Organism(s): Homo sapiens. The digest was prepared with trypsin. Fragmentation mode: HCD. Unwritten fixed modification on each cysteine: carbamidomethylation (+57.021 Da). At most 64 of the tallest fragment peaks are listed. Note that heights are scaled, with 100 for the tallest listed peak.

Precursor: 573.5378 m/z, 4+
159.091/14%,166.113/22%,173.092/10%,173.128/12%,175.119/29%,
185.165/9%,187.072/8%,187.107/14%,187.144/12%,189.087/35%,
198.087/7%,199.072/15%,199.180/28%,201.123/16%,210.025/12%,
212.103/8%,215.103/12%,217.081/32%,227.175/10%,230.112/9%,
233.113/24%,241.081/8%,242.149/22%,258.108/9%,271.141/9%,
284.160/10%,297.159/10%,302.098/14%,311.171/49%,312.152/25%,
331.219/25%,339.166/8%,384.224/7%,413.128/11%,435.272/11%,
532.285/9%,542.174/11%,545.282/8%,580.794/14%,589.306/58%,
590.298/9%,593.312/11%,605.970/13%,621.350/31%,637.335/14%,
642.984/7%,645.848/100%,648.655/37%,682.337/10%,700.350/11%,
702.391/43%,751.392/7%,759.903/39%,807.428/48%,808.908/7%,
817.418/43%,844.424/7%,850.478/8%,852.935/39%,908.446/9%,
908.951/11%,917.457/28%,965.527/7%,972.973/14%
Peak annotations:
  175.119 y1
  331.219 y2
  166.113 y2++
  593.312 y4
  297.159 y4++
  532.285 y8++
  589.306 y9++
  645.848 y10++
  702.391 y11++
  759.903 y12++
  817.418 y13++
  545.282 y13+++
  852.935 y14++
  917.457 y15++
  217.081 b2
  580.794 y9-NH3++
  637.335 y10-NH3++
  751.392 y12-NH3++
  808.908 y13-NH3++
  844.424 y14-NH3++
  908.446 y15-H2O++
  908.951 y15-NH3++
  972.973 y16-NH3++
  199.072 b2-H2O
  312.152 b3-H2O
  189.087 a2
  187.072 int AN(+0.98)
  199.180 int IL-CO
  227.175 int IL
  230.112 int QE-CO
  242.149 int LQ
  258.108 int QE
  302.098 int AN(+0.98)D
Sequence: DTLQEAN(+0.98)DILNNLKDFDRR
ID confidence: very high, 99%
Mods: deamidation on N7
Molecular formula: C96H155N29O36
Monoisotopic mass: 2290.1190 Da
Mass error: +1.4 ppm
Matched intensity: 62%
Bond coverage: 12 of 18
Source protein: Laminin subunit gamma-1 (LAMC1, P11047)
Species: Homo sapiens